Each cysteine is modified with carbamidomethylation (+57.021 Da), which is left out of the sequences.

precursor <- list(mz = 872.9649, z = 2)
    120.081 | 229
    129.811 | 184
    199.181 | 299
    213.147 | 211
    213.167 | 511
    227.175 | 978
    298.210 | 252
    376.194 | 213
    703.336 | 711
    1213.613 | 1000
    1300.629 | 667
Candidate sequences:
- LLAFSPTAAAVPTEGGSR | 90%
Formula: C77H125N21O25; Theoretical neutral mass: 1743.9155 Da; Precursor error: -0.2 ppm; Share of listed intensity explained: 70%; Neutral mass: 1743.915 Da
Fragment annotation: 376.19 y4, 703.34 y7, 1213.61 y13, 227.18 b2, 298.21 b3, 199.18 a2, 120.08 immonium F

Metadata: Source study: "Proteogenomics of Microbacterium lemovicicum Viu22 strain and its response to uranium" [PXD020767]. The biological source of the sample is Microbacterium sp. LEw-1055. The sample: strain: Viu22. Proteins were subjected to digestion with trypsin. For these measurements the instrument was Q Exactive HF.